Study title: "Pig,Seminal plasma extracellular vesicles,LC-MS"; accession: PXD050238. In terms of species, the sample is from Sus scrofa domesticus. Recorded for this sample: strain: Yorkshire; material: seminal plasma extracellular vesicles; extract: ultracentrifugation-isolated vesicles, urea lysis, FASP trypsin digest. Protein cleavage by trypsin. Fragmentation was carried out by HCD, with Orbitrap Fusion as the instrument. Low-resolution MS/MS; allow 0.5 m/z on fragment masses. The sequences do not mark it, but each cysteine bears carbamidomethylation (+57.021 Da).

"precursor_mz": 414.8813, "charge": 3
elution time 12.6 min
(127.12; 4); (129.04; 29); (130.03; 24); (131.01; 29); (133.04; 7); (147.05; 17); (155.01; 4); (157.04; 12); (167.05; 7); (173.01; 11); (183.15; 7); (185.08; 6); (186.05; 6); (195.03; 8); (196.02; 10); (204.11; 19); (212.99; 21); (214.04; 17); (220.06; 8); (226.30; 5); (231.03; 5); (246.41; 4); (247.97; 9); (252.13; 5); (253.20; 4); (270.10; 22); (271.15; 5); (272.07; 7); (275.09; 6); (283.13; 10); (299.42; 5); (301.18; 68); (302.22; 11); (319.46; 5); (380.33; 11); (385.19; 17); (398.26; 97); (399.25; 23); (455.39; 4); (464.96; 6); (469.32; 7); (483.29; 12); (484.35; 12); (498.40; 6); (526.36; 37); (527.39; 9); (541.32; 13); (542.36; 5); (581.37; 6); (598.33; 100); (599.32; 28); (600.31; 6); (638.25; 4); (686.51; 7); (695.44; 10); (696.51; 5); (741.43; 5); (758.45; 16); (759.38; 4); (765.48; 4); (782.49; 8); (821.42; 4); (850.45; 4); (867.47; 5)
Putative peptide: SCGGVLRDPPGK [almost certain, 99%]
Chemical formula: C51H87N17O17S; Explained intensity: 33%; Bonds covered: 6 of 11; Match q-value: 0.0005
Ion assignments:
147.05,y1
204.11,y2
301.18,y3
398.26,y4
782.49,y7
498.40,y10++
247.97,b2
129.04,y1-H2O
283.13,y3-H2O
220.06,a2
399.25,y4 iso1